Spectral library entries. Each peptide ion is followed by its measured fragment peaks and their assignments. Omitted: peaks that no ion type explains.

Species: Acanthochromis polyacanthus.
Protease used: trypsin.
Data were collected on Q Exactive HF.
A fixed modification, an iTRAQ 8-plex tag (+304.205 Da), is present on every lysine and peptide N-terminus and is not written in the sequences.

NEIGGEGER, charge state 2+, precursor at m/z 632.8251
112.087	17 <imm R-NH3>
158.093	18 <y_1-NH3>
175.119	100 <y_1>
361.182	26 <y_3>
419.253	30 <b_1>
548.298	28 <b_2>
604.268	25 <y_6>
661.375	14 <b_3>
717.353	28 <y_7>
846.387	14 <y_8>
Assignment confidence: 99%

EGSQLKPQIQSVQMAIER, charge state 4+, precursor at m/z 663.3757
101.072	37 <imm Q>
175.119	100 <y_1>
305.210	60 <intact tag>
339.201	28 <internal PQI>
434.254	24 <b_1>
488.281	35 <y_4>
619.324	41 <y_5>
626.379	31 <b_6²⁺>
706.361	37 <b_4>
747.375	59 <y_6>
846.448	18 <y_7>
933.478	44 <y_8>
1061.545	31 <y_9>
Assignment confidence: 99%

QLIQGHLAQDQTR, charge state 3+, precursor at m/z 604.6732
101.071	19 <imm Q>
110.072	100 <imm H>
175.119	56 <y_1>
305.210	32 <intact tag>
404.225	13 <y_3>
433.269	39 <b_1>
546.353	26 <b_2>
718.346	27 <y_6>
831.433	22 <y_7>
844.511	12 <b_5>
Assignment confidence: 99%

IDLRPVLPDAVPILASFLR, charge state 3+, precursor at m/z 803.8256
175.119	50 <y_1>
183.149	35 <internal LP-CO>
211.143	30 <internal LP>
271.175	8 <y_2-NH3>
284.124	24 <internal PDA>
418.294	26 <b_1>
533.323	68 <b_2>
593.338	9 <y_5>
662.398	13 <b_9²⁺>
706.427	41 <y_6>
785.472	9 <b_4-NH3>
819.511	13 <y_7>
916.563	100 <y_8>
1086.664	36 <y_10>
1298.738	22 <y_12>
Assignment confidence: 99%

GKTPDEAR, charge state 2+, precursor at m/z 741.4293
175.119	81 <y_1>
246.156	100 <y_2>
305.211	18 <intact tag>
375.198	86 <y_3>
587.271	19 <y_5>
794.531	10 <b_2>
1107.661	25 <b_5>
1236.710	12 <b_6>
Assignment confidence: 99%